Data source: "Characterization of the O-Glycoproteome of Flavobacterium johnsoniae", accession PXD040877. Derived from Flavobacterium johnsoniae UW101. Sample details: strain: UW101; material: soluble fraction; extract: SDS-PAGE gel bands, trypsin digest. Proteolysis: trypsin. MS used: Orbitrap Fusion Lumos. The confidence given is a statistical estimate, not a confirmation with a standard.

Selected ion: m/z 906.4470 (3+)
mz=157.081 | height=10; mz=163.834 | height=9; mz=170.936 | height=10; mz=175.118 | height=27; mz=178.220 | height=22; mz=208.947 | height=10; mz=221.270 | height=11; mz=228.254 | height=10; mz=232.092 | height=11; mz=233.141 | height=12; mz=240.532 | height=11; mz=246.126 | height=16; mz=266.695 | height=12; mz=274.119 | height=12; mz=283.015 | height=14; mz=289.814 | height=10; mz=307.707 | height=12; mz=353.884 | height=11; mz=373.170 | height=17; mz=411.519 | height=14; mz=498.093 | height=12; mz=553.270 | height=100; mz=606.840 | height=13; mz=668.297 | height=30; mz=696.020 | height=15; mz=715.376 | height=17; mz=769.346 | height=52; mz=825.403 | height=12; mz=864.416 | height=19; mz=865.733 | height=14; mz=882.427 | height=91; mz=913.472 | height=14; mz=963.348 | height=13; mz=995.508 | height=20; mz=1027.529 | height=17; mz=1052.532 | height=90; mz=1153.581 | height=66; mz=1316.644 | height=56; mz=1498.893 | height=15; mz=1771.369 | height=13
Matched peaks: y1 = 175.12 | int. SGS = 232.09 | int. C[Carbamidomethyl]I-CO = 246.13 | int. C[Carbamidomethyl]I = 274.12 | b3 = 373.17 | y5 = 553.27 | y6 = 668.30 | y7 = 769.35 | b7-H2O = 825.40 | y8-H2O = 864.42 | y8 = 882.43 | y9 = 995.51 | b9 = 1027.53 | y10 = 1052.53 | y11 = 1153.58 | y12 = 1316.64
Proposed peptide: KEDIDKNIATC[Carbamidomethyl]IYTGILTDSGSFR [high]
Mods: carbamidomethylation on C11
Chemical formula: C117H189N31O41S
Monoisotopic mass: 2716.3378 Da
From protein: Phosphoesterase, RecJ domain protein (Fjoh_2370, A5FHC2)
Protein positions: 154-177
Protein's organism: Flavobacterium johnsoniae
Observed mass: 2716.319 Da
Residues whose order the peaks leave open: K1-D3, I4-A9, T10-I12, S20-F23